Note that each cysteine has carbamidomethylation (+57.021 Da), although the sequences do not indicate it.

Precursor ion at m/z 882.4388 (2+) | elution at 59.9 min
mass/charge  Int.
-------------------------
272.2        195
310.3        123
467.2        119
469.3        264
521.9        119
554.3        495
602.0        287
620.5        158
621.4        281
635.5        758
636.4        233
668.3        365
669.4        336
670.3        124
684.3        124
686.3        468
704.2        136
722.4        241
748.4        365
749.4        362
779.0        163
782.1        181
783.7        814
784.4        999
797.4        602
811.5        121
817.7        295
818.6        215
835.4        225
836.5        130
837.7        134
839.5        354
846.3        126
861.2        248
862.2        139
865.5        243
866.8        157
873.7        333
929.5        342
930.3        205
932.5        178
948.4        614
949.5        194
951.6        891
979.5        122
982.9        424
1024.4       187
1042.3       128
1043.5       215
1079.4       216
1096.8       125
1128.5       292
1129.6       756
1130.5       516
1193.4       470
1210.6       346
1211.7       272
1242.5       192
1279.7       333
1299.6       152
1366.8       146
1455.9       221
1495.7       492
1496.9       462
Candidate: SLYSAISLFNNPM(ox)KY (65%) or SLYSAISLFNNP(ox)MKY (30%)
The site of the modification is ambiguous.
Neutral mass: 1762.863 Da
Explained peaks for the first candidate:
635.5  b6
1129.6  y9
1130.5  y9 isotope
554.3  y4
668.3  y5
1210.6  b11
929.5  y7
873.7  precursor-H2O++
1211.7  b11 isotope
722.4  b7
636.4  b6 isotope
835.4  b8
836.5  b8 isotope
310.3  y2
521.9  y8++

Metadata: The specimen is from Mus musculus. Recorded for this sample: treatment: pulsed SILAC heavy lysine diet. Protease used: trypsin. How were the ions fragmented? By CID. The fragment scans are low resolution (about ±0.5 m/z).